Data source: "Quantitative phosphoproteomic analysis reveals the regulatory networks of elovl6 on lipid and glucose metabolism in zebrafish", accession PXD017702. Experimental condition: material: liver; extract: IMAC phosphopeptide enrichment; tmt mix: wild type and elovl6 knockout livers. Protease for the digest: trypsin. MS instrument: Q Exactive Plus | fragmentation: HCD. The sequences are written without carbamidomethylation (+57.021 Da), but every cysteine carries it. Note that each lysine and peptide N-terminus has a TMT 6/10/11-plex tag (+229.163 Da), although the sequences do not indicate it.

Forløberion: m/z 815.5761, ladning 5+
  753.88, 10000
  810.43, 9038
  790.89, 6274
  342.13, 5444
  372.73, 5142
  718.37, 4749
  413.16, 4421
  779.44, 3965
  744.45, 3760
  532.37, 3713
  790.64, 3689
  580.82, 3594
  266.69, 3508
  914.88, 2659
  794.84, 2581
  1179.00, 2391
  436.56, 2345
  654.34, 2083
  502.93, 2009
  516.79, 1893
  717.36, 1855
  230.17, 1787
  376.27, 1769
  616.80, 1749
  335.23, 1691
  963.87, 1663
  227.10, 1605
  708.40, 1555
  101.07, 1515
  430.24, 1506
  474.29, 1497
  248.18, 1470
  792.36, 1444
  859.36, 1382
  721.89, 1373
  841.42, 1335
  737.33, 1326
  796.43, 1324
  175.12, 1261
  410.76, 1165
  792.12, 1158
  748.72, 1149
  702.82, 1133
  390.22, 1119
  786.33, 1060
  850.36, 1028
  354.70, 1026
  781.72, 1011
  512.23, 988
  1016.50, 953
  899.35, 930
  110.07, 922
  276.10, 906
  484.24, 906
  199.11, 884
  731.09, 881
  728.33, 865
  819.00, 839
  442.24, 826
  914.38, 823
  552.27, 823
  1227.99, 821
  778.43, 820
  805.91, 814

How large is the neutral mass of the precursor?
Take the m/z, subtract 1.00728, multiply what remains by 5, and you get 4072.844 Da.

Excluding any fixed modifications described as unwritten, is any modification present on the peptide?
Yes, the peptide has oxidation on M10 and phosphorylation on S22.

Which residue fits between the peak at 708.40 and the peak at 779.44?
For a gap of 71.04, the match is alanine (A), with residue mass 71.04.

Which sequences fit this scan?
MLPHAPGVQM[Oxidation]QAIPEDAVQEDS[Phospho]GDEEDDPDKR
Posterior probability: 99%

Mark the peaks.
b12++ 753.88, b13++ 810.43, internal PED 342.13, y4++ 372.73, b11++ 718.37, internal PEDA 413.16, b5 779.44, y4 744.45, y2 532.37, b9++ 580.82, y2++ 266.69, y12-H3PO4++ 794.84, y19-H3PO4++ 1179.00, b10++ 654.34, b8++ 516.79, tag ion 230.17, y8++ 616.80, y14-NH3++ 963.87, internal PE 227.10, b4 708.40, imm. Q 101.07, y5++ 430.24, b2 474.29, y13-H3PO4++ 859.36, y11-H3PO4++ 737.33, y1 175.12, y10++ 702.82, b5++ 390.22, b4++ 354.70, internal PEDAV 512.23, b17++ 1016.50, y13-H2O++ 899.35, imm. H 110.07, internal QM[Oxidation] 276.10, internal PE-CO 199.11, y19+++ 819.00, y7++ 552.27, y19++ 1227.99

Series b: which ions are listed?
b2, b4, b5, b8, b9, b10, b11, b12, b13 and b17.